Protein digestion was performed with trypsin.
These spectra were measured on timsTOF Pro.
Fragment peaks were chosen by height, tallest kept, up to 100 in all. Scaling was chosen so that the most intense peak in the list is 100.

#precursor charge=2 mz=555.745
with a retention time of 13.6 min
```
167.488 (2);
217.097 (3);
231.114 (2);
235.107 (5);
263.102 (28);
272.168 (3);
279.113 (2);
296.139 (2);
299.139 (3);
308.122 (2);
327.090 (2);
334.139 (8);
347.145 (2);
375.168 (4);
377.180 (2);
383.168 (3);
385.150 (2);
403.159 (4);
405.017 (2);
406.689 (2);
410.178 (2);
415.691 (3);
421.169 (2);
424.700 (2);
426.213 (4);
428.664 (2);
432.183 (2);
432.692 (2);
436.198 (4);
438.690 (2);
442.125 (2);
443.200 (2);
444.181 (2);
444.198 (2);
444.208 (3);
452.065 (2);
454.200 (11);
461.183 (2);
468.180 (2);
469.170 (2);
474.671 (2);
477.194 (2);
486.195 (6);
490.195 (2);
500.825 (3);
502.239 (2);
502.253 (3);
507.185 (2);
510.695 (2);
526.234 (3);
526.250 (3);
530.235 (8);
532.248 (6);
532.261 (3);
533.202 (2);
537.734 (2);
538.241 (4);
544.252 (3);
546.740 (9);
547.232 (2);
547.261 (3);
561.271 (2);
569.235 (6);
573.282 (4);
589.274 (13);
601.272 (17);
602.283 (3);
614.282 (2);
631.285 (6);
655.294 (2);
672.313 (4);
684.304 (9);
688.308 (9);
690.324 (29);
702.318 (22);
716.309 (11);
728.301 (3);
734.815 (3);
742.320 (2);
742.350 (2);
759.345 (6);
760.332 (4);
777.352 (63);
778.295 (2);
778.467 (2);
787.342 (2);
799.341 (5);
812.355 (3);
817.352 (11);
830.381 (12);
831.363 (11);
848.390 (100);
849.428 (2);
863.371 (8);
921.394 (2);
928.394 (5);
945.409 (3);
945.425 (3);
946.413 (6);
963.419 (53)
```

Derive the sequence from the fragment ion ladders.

With m/z 555.745 and charge 2+, the precursor has a neutral mass of 1109.475 Da.

The y ions, taken from the C-terminus, build up from water plus a proton (19.018):
y(n) 532.248: +513.230 = residues left unassigned
y(n) 589.274: +57.026 = G
y(n) 690.324: +101.050 = T
y(n) 777.352: +87.028 = S
y(n) 848.390: +71.038 = A
y(n) 963.419: +115.029 = D
What remains between the final y ion and the whole peptide (MH+)? 147.06 = F

For the b series, read from the N-terminus and start from a proton (1.007):
b2 263.102: +262.095 = a gap (could be D + F, or M + M, in either order)
b3 334.139: +71.037 = A
b4 421.169: +87.030 = S
b(n) 716.309: +295.140 = residues left unassigned
b(n) 863.371: +147.062 = F
From: last b ion; to: whole peptide (MH+ - H2O); difference: 229.10 = a gap (could be Q + T, in either order)

Given the precursor mass, the b ion at 716.309 and the y ion at 532.248 break bonds that are 137.07 apart: H

Together the steps give FDASTGHF[229.10 Da], with each open stretch written as its mass.

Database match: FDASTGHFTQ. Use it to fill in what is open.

TQ accounts for the 229.10 gap (calc. 229.106).
Total: 1109.478 Da calculated, 1109.475 Da from the precursor.

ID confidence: 99%
Matched peaks:
235.107	a2
263.102	b2
334.139	b3
377.180	y3-H2O
383.168	int STGH
403.159	b4-H2O
415.691	y8-H2O++
421.169	b4
424.700	y8++
432.183	b8++
443.200	int TGHF
532.248	y4
546.740	prec-H2O++
547.232	prec-NH3++
589.274	y5
672.313	y6-H2O
688.308	a7
690.324	y6
716.309	b7
759.345	y7-H2O
760.332	y7-NH3
777.352	y7
830.381	y8-H2O
831.363	y8-NH3
848.390	y8
863.371	b8
945.409	y9-H2O
946.413	b9-H2O
963.419	y9